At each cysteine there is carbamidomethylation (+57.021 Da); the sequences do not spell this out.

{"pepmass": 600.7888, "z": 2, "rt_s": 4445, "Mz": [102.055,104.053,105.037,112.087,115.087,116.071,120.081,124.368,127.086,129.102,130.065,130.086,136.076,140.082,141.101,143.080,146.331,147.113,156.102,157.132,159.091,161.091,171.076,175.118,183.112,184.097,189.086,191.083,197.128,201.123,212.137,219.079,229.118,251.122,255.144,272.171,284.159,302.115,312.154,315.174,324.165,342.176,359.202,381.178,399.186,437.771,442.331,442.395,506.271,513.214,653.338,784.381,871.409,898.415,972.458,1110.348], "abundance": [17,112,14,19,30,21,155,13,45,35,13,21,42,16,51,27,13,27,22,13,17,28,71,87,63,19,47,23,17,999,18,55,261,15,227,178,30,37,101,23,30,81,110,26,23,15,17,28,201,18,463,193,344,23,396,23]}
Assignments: 175.118 is y1 +R, 272.171 is y2 +P, 359.202 is y3 +S, 506.271 is y4 +F, 653.338 is y5 +F, 784.381 is y6 +M, 871.409 is y7 +S, 972.458 is y8 +T, 229.118 is b2 +DL, 255.144 is y2-NH3, 342.176 is y3-NH3, 312.154 is b3-H2O, 399.186 is b4-H2O, 201.123 is a2, 161.091 is internal-TS-CO, 171.076 is internal-TS-H2O, 189.086 is internal-TS, 191.083 is internal-SM-CO, 219.079 is internal-SM, 513.214 is internal-SMFF, 104.053 is imm M, 112.087 is imm R-NH3, 120.081 is imm F
Call: DLTSMFFSPR
Estimated confidence: secure, 99%
PTMs: none; Elemental formula: C54H81N13O16S; Precursor error: -1.2 ppm; Bond coverage: 8 of 9; Order taken from the database: D1-L2

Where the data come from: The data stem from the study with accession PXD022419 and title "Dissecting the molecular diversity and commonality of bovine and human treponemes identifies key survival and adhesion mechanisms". Conditions of this sample: material: cell pellet. Peptides were produced with trypsin as the protease. Acquisition instrument: Q Exactive.